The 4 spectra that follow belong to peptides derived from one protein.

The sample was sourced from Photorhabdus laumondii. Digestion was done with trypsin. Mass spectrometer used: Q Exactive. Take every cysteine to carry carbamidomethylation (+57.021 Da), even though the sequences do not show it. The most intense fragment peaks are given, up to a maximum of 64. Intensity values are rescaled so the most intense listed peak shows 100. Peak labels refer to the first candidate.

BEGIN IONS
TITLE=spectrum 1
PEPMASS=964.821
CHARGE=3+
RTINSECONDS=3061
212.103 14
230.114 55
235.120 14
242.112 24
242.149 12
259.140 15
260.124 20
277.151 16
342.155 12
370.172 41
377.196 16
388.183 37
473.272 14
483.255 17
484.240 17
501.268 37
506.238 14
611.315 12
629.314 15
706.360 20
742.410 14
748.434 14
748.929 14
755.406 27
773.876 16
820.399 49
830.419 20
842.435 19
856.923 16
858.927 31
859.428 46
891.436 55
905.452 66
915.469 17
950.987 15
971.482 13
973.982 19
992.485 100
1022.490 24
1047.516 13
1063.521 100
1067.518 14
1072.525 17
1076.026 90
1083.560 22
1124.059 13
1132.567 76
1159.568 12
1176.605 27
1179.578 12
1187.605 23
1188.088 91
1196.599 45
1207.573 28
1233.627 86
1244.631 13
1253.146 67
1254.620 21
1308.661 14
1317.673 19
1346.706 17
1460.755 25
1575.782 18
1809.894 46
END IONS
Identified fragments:
212.103: internal TQ-18
230.114: internal TQ
235.120: internal HP
242.112: b3-18
242.149: internal QL
260.124: b3
342.155: internal GFH
370.172: b4-18
377.196: y3
388.183: b4
473.272: a5
483.255: b5-18
484.240: b5-17
501.268: b5
506.238: y4
611.315: b6-18
706.360: y6
742.410: b7
773.876: b14^2
820.399: y7
830.419: b15^2
856.923: y16^2
858.927: b16^2
859.428: b16^2+i
891.436: y8
905.452: y17^2
915.469: b17^2
950.987: b18^2
973.982: y18^2
992.485: y9
1047.516: y19^2
1063.521: y10
1067.518: y20-17^2
1076.026: y20^2
1083.560: b10
1124.059: y21-17^2
1132.567: y21^2
1176.605: y11
1188.088: y22-17^2
1196.599: y22^2
1233.627: y12
1244.631: y23-17^2
1253.146: y23^2
1308.661: y24-17^2
1317.673: b12
1346.706: y13
1460.755: y14
1575.782: y15
1809.894: y17
Best match: SATQLQLGFHPHDNLGLATANSIEAMR
Match confidence: firm, 99%
Other contenders: none in contention

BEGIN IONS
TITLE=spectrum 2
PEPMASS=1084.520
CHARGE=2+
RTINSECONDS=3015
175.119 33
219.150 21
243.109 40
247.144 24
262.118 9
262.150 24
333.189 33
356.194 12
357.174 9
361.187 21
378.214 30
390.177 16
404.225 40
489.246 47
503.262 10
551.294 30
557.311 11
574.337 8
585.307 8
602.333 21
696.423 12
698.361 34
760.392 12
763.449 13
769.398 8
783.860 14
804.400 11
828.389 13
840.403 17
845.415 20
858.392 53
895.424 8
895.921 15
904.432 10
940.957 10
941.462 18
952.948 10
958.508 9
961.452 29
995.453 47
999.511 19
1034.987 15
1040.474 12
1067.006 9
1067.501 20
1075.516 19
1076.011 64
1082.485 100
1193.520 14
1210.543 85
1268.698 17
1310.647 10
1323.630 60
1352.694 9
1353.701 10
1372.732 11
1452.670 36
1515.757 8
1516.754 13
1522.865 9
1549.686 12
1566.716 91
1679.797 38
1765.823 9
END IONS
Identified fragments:
175.119: y1
219.150: a2
243.109: internal NQ
247.144: b2
262.118: internal FN
262.150: y2
333.189: y3
356.194: internal NQL
357.174: internal LNE
361.187: b3
390.177: internal FNQ
404.225: y4
489.246: b4
503.262: internal FNQL
551.294: y5
574.337: a5
585.307: b5-17
602.333: b5
698.361: y6
783.860: y13^2
828.389: b7-17
840.403: y14^2
845.415: b7
858.392: y7
895.424: y15-18^2
895.921: y15-17^2
904.432: y15^2
952.948: y16-17^2
958.508: b8
961.452: y16^2
995.453: y8
1034.987: y17^2
1075.516: parent-18^2
1076.011: parent-17^2
1082.485: y9
1193.520: y10-17
1210.543: y10
1310.647: b11
1323.630: y11
1452.670: y12
1549.686: y13-17
1566.716: y13
1679.797: y14
Best match: VFNQLNELQSHCFFAASR
Match confidence: firm, 99%
Other contenders: none in contention

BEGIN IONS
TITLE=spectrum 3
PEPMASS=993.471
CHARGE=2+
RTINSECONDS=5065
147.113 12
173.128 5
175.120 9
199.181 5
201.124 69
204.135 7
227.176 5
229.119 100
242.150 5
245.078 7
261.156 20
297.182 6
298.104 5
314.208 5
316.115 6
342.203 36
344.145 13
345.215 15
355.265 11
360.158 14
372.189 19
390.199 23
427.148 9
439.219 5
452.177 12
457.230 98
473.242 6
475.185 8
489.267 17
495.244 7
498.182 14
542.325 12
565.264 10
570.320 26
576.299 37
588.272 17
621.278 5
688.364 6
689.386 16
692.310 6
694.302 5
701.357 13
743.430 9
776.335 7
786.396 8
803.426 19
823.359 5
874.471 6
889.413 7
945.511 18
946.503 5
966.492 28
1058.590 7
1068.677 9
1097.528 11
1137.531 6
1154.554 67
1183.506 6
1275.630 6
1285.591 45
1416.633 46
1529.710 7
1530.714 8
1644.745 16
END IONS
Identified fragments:
147.113: y1
199.181: internal LI-28
201.124: a2
227.176: internal LI
229.119: b2
261.156: y2
314.208: a3
342.203: b3
360.158: internal DIM
372.189: y3-18
390.199: y3
439.219: b4-18
457.230: b4
473.242: internal IDIM
489.267: y4
576.299: y5
689.386: y6
701.357: b6
786.396: y7-17
803.426: y7
889.413: b8
966.492: y8
1097.528: y9
1137.531: y10-17
1154.554: y10
1285.591: y11
1416.633: y12
1529.710: y13
1530.714: y13+i
1644.745: y14
Best match: DLIDIMMGMYNLSVENK
Match confidence: firm, 99%
Other contenders: none in contention

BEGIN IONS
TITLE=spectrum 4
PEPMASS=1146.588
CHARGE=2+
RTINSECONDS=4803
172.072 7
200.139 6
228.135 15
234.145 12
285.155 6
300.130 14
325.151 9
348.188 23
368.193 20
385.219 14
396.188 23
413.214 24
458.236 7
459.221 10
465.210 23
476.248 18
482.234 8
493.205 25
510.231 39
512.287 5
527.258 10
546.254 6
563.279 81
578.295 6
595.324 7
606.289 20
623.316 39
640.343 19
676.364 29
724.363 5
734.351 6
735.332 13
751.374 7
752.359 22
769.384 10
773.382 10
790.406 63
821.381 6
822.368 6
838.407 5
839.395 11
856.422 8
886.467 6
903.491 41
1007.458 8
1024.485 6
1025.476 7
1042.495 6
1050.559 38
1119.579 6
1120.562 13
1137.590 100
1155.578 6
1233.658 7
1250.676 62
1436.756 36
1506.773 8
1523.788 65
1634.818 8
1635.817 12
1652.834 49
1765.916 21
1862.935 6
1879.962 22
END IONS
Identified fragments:
172.072: internal GN
200.139: internal NL-28
228.135: internal NL
234.145: y2
285.155: internal GNL
300.130: b4
348.188: y3
385.219: a5
396.188: b5-17
413.214: b5
458.236: y4-18
459.221: y4-17
476.248: y4
510.231: b6-17
527.258: b6
546.254: y5-17
563.279: y5
623.316: b7-17
640.343: b7
676.364: y6
751.374: b8-18
752.359: b8-17
769.384: b8
773.382: y7-17
790.406: y7
838.407: b9-18
839.395: b9-17
856.422: b9
886.467: y8-17
903.491: y8
1024.485: b10-18
1025.476: b10-17
1042.495: b10
1050.559: y9
1119.579: y10-18
1120.562: y10-17
1137.590: y10
1155.578: b11
1233.658: y11-17
1250.676: y11
1436.756: y12
1506.773: y13-17
1523.788: y13
1634.818: y14-18
1635.817: y14-17
1652.834: y14
1765.916: y15
1862.935: y16-17
1879.962: y16
Best match: GAGNLNLESWLSFLNLSQNSK
Match confidence: firm, 99%
Other contenders: none in contention

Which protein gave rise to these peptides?
Homocitrate synthase (GPY51_18845, A0A6L9JND3).

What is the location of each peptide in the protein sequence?
SATQLQLGFHPHDNLGLATANSIEAMR (182-208), GAGNLNLESWLSFLNLSQNSK (224-244), VFNQLNELQSHCFFAASR (251-268), DLIDIMMGMYNLSVENK (270-286).

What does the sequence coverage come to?
83 of the 312 residues, or 27%.